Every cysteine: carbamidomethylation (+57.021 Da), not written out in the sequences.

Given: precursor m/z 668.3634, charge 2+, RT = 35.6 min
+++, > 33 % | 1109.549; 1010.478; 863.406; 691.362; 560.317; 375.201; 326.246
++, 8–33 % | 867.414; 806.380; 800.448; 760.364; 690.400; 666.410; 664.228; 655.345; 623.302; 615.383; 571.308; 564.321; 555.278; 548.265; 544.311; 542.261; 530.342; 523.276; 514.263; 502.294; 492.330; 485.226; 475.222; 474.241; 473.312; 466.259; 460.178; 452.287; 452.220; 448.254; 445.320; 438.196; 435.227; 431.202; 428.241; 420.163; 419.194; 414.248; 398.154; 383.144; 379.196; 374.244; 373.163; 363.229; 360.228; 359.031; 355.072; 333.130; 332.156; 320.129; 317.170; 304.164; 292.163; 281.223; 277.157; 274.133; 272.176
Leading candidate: IIVFGDMGKAER (high, 99%)
Modified residues: none | Mass error: +7.9 ppm | Cleavages seen: 8 of 11 | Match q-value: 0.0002 | Protein match: Nucleotide pyrophosphatase/phosphodiesterase (Fragments) (npp, Q687E1) | Protein's organism: Hordeum vulgare | Measured neutral mass: 1334.712 Da | Order taken from the database: G8-K9, E11-R12
Interpreted peaks: 304.164 y2; 326.246 b3; 360.228 int IVF; 375.201 y3; 419.194 int VFGD; 445.320 a4; 473.312 b4; 530.342 b5; 555.278 y10^2; 560.317 y5; 691.362 y6; 806.380 y7; 863.406 y8; 1010.478 y9; 1109.549 y10

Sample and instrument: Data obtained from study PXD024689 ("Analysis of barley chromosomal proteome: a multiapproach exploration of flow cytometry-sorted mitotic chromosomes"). The specimen is from Hordeum vulgare. Experimental condition: strain: Morex. The digest was prepared with trypsin. Run on maXis.